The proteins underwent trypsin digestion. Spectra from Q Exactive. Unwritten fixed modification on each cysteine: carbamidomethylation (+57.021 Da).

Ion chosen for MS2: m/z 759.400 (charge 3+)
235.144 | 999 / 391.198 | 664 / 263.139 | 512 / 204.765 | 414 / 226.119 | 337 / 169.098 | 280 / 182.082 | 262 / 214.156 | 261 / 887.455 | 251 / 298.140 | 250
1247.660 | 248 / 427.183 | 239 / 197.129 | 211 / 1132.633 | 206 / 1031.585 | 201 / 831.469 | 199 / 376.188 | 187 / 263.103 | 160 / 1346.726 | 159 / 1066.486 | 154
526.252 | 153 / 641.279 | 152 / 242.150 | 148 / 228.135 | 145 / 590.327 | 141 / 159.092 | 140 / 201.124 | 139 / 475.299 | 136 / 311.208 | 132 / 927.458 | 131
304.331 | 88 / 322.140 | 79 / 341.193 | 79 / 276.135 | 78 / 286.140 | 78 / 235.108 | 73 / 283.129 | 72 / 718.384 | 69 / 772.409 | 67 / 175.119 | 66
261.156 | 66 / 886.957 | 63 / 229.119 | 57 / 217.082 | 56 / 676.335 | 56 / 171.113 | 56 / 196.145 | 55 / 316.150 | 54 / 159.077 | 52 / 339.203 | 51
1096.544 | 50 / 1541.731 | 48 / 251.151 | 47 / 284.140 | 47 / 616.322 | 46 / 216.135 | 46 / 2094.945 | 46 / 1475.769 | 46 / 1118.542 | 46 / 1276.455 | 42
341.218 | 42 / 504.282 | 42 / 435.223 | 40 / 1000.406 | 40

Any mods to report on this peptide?
Modifications to report: none.

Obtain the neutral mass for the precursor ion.
With 1.00728 as the proton mass, (m/z − 1.00728) × 3 = 2275.178 Da.

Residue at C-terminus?
Lysine, written K.

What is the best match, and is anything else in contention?
YVQLPAEEVDTSLLQDATRK, secure

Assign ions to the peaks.
475.299: y4 | 590.327: y5 | 718.384: y6 | 831.469: y7 | 1031.585: y9 | 1132.633: y10 | 1247.660: y11 | 1346.726: y12 | 1475.769: y13 | 886.957: y16 2+ | 263.139: b2 | 391.198: b3 | 504.282: b4 | 235.144: a2 | 298.140: internal-PAE | 316.150: internal-VDT | 339.203: internal-QLP | 341.218: internal-VQL | 427.183: internal-PAEE | 526.252: internal-PAEEV | 641.279: internal-PAEEVD

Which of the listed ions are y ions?
y4, y5, y6, y7, y9, y10, y11, y12, y13 and y16.

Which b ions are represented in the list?
b2, b3 and b4.